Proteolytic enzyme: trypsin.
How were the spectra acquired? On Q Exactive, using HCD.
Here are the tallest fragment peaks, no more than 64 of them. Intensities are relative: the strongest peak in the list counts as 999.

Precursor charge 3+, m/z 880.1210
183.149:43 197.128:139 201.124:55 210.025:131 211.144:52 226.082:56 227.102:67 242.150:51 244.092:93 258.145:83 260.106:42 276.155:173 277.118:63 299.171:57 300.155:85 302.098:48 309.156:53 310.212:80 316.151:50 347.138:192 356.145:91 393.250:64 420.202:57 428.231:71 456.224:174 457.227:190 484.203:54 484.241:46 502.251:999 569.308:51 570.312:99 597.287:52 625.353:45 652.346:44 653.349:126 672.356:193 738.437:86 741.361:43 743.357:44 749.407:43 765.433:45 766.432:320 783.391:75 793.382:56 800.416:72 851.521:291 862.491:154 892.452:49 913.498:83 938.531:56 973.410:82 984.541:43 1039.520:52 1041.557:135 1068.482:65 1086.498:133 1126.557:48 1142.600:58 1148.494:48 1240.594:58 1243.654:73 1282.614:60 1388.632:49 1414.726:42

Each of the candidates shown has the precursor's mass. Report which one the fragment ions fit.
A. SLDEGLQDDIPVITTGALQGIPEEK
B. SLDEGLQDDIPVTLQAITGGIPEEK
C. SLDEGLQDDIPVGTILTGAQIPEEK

Final answer: A, SLDEGLQDDIPVITTGALQGIPEEK.

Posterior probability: 0.99
Peak labels: internal-IP-CO = 183.149; internal-PV = 197.128; b2 = 201.124; internal-IP = 211.144; internal-PE = 227.102; internal-LQ = 242.150; internal-QD = 244.092; y2-H2O = 258.145; y2 = 276.155; internal-GLQ = 299.171; internal-EGL = 300.155; internal-DEG = 302.098; internal-IPV = 310.212; b3 = 316.151; internal-PEE = 356.145; b5-H2O = 484.203; y4-H2O = 484.241; y4 = 502.251; b6-H2O = 597.287; y6 = 672.356; b7 = 743.357; y7-NH3 = 783.391; y7 = 800.416; y8 = 913.498; b9 = 973.410; y9 = 984.541; y10 = 1041.557; b10-H2O = 1068.482; b10 = 1086.498; y11 = 1142.600; y12 = 1243.654; b12 = 1282.614